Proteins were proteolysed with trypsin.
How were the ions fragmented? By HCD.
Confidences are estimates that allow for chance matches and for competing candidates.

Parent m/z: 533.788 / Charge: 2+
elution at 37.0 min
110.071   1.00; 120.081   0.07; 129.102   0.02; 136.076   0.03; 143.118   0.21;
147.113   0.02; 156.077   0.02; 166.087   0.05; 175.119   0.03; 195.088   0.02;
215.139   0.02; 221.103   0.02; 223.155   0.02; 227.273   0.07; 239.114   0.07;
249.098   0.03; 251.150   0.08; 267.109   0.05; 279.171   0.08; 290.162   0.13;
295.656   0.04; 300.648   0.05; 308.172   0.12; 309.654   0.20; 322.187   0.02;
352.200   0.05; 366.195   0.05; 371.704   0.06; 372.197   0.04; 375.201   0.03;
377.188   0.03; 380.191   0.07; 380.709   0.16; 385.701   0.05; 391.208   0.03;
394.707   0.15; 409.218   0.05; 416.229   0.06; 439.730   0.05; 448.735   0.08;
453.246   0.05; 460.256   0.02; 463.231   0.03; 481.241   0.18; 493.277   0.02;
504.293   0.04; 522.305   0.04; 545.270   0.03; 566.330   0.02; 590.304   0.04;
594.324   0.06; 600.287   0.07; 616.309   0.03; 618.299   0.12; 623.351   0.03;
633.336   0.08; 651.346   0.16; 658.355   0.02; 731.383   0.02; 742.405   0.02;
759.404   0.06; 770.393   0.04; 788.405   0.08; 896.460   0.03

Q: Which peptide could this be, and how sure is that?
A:
#1 GIHTLEHLF: 0.99

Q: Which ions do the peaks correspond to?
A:
166.087 → y1
279.171 → y2
416.229 → y3
545.270 → y4
658.355 → y5
759.404 → y6
896.460 → y7
448.735 → y7^2
308.172 → b3
409.218 → b4
522.305 → b5
651.346 → b6
788.405 → b7
394.707 → b7^2
439.730 → y7-H2O^2
290.162 → b3-H2O
391.208 → b4-H2O
504.293 → b5-H2O
633.336 → b6-H2O
770.393 → b7-H2O
385.701 → b7-H2O^2
143.118 → a2
623.351 → a6
215.139 → TL internal
221.103 → HT-H2O internal
223.155 → IH-CO internal
239.114 → HT internal
249.098 → EH-H2O internal
251.150 → IH internal
267.109 → EH internal
352.200 → IHT internal
380.191 → LEH internal
481.241 → HTLE internal
493.277 → LEHL internal
110.071 → H immonium
120.081 → F immonium

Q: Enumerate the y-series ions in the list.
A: y1, y2, y3, y4, y5, y6 and y7.

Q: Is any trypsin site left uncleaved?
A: It has none.

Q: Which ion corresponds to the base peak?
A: It is H immonium at m/z 110.071: the immonium ion of histidine.

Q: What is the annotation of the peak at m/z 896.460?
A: m/z 896.460 represents y7, namely the last 7 residues (HTLEHLF), charge 1+.